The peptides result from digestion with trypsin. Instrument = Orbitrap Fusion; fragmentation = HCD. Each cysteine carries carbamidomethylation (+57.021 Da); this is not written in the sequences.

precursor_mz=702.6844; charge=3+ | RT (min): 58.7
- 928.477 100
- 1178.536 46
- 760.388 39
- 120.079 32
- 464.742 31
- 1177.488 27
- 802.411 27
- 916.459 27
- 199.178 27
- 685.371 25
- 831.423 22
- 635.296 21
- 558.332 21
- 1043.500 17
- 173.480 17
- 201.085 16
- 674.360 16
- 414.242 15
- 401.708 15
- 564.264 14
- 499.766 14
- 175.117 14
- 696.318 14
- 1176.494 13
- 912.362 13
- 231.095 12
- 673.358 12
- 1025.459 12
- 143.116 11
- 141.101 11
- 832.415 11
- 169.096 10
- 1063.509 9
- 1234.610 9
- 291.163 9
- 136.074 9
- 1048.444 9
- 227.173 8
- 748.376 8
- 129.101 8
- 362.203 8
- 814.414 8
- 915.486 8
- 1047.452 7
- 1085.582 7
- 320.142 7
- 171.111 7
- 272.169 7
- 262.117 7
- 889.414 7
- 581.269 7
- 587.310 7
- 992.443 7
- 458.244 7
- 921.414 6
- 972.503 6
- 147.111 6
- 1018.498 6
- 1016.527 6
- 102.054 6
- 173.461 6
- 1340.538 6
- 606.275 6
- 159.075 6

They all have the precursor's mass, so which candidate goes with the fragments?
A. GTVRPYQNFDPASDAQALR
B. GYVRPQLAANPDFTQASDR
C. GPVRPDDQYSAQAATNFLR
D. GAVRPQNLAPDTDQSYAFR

A, that is, GTVRPYQNFDPASDAQALR. How many b and y ions does each candidate match? 15 for A, 1 for B, 1 for C and 2 for D.

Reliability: confident, 99%
Annotation:
175.12 y1
558.33 y5
673.36 y6
760.39 y7
831.42 y8
928.48 y9
464.74 y9^2
1043.50 y10
159.08 b2
414.24 b4
674.36 b6
802.41 b7
401.71 b7^2
916.46 b8
1063.51 b9
1178.54 b10
581.27 b10-17^2
141.10 int PA-28
169.10 int PA
262.12 int NF
120.08 immonium F
136.07 immonium Y